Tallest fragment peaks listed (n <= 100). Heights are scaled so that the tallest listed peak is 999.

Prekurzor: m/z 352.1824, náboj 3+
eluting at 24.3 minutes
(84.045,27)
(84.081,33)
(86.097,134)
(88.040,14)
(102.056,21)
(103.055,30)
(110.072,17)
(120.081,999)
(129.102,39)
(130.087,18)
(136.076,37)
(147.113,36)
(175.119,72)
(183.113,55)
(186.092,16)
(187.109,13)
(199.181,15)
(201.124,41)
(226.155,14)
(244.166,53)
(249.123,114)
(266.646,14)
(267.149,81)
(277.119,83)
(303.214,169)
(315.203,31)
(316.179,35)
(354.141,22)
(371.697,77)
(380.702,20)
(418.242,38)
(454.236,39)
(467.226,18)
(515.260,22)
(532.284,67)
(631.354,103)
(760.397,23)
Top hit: FFEVNDKR (99%)
Chemical formula: C48H71N13O14
Theoretical neutral mass: 1053.5243 Da
Precursor mass error: +1.0 ppm
Share of listed intensity explained: 78%
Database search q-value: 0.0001
Species: Helicobacter pylori
Neutral mass: 1053.525 Da
Interpreted peaks: 175.119 y1, 303.214 y2, 418.242 y3, 532.284 y4, 266.646 y4^2, 631.354 y5, 316.179 y5^2, 760.397 y6, 380.702 y6^2, 454.236 y7^2, 515.260 y4-NH3, 371.697 y6-H2O^2, 267.149 a2, 249.123 int. FE-CO, 277.119 int. FE, 84.045 imm. E-H2O, 84.081 imm. K-NH3, 88.040 imm. D, 102.056 imm. E, 120.081 imm. F

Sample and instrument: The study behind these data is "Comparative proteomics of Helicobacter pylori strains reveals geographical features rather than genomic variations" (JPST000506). Sample conditions: organism: Helicobacter pylori. The proteins underwent trypsin digestion.